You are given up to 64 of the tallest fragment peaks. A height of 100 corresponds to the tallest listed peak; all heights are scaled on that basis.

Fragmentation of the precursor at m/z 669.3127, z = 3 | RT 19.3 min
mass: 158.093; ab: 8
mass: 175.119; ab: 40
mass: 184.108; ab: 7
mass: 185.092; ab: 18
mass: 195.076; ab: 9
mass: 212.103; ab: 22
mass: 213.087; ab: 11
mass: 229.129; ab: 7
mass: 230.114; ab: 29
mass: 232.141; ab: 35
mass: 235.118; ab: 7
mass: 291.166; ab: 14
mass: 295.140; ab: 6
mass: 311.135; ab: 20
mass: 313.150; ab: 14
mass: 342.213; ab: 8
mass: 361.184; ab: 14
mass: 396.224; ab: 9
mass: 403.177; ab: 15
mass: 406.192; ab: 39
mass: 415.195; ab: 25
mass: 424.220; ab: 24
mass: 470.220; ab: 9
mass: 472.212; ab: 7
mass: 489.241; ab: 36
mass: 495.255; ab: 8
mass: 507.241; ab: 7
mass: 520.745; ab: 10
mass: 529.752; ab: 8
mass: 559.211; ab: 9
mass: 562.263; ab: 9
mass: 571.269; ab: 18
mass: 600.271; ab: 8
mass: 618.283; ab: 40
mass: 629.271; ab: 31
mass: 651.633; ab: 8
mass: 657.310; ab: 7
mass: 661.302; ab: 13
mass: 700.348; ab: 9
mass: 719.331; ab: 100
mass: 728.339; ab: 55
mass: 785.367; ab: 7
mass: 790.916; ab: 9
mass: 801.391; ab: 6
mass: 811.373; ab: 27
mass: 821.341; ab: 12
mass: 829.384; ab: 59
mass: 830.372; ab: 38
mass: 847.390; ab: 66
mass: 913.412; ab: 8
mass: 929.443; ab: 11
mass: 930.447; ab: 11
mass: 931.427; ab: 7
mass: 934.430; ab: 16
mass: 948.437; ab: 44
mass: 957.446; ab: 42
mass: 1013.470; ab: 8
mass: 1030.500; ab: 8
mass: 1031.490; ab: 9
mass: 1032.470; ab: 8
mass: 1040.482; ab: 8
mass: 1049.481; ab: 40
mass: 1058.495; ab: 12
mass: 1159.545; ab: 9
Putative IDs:
1) MDRPEVTQTTQTEQEGR, almost certain
Modified residues: none
Molecular formula: C79H132N26O33S
Peak identities:
158.093: y1-NH3
175.119: y1
212.103: internal-TQ-H2O
230.114: internal-TQ
232.141: y2
361.184: y3
403.177: b3
406.192: b7-H2O^2
415.195: b7^2
470.220: b8-H2O^2
472.212: y4-NH3
489.241: y4
520.745: b9-H2O^2
529.752: b9^2
571.269: b10-H2O^2
600.271: y5-H2O
618.283: y5
629.271: b5
700.348: a6
719.331: y6
728.339: b6
801.391: a7
811.373: b7-H2O
829.384: b7
830.372: y7-NH3
847.390: y7
929.443: y16-NH3^2
948.437: y8
957.446: b8
1030.500: a9
1032.470: y9-NH3
1040.482: b9-H2O
1049.481: y9
1058.495: b9
1159.545: b10

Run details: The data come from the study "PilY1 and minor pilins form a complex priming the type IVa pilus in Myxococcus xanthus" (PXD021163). The specimen is from Myxococcus xanthus DK 1622. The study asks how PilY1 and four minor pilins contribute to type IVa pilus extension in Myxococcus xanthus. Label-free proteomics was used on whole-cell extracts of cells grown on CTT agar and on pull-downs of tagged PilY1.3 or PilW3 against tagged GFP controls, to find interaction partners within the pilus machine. Conditions of this sample: strain: DK1622 derivative. The digestion used trypsin. The measurements were made on Q Exactive.